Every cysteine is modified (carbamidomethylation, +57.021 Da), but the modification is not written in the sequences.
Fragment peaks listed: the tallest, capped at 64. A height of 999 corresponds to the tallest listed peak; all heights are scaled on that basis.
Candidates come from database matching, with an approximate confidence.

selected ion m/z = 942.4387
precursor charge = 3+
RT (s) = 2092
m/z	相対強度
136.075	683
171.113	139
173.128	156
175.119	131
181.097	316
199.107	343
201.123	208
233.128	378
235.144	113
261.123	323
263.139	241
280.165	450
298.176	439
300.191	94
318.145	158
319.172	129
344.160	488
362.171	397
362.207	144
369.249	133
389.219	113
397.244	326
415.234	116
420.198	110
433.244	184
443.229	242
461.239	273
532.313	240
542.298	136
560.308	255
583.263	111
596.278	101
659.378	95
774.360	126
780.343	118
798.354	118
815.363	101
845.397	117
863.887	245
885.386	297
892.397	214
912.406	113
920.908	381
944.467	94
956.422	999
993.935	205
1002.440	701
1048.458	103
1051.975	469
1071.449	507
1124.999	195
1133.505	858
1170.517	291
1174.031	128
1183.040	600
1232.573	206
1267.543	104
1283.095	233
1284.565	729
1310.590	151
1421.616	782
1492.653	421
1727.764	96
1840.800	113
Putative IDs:
- YPTVVYVYGGPHAHNVDASW[Oxidation]NYGSR (fairly confident, 90%)
PTMs: oxidation on W20
Molecular formula: C129H177N35O38
Precursor mass error: -1.8 ppm
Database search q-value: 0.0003
Residues whose order the peaks leave open: Y1-P2, N21-Y22, G23-S24
Annotation:
ion	m/z
y_8	956.422
y_20²⁺	1133.505
y_12	1421.616
y_11	1284.565
y_18²⁺	1002.440
imm Y	136.075
y_21²⁺	1183.040
y_9	1071.449
b_3-H2O	344.160
y_19²⁺	1051.975
int(PTV-H2O)	280.165
int(PTV)	298.176
y_13	1492.653
b_3	362.171
y_17²⁺	920.908
a_2	233.128
int(PT)	199.107
int(PTVV)	397.244
b_2	261.123
int(PT-H2O)	181.097
y_7	885.386
y_10	1170.517
b_4	461.239
b_5	560.308
y_15²⁺	863.887
b_4-H2O	443.229
int(VY)	263.139
a_5	532.313
y_23²⁺	1283.095
y_16²⁺	892.397
int(TV)	201.123
y_22²⁺	1232.573
y_18-NH3²⁺	993.935
y_20-NH3²⁺	1124.999
a_4	433.244
int(TV-CO)	173.128
int(VVY)	362.207
int(PT-CO)	171.113
b_5-H2O	542.298
y_1	175.119
y_3	319.172
y_21-H2O²⁺	1174.031
y_6-H2O	780.343
y_6	798.354
int(VY-CO)	235.144
y_17	1840.800
y_11-NH3	1267.543
y_14²⁺	815.363
y_5	596.278
int(PTVVYV)	659.378
int(TVV)	300.191

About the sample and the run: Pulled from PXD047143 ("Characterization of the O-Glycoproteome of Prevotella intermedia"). The sample under study is from Prevotella intermedia ATCC 25611 = DSM 20706. Protein cleavage by trypsin. MS used: Orbitrap Fusion Lumos.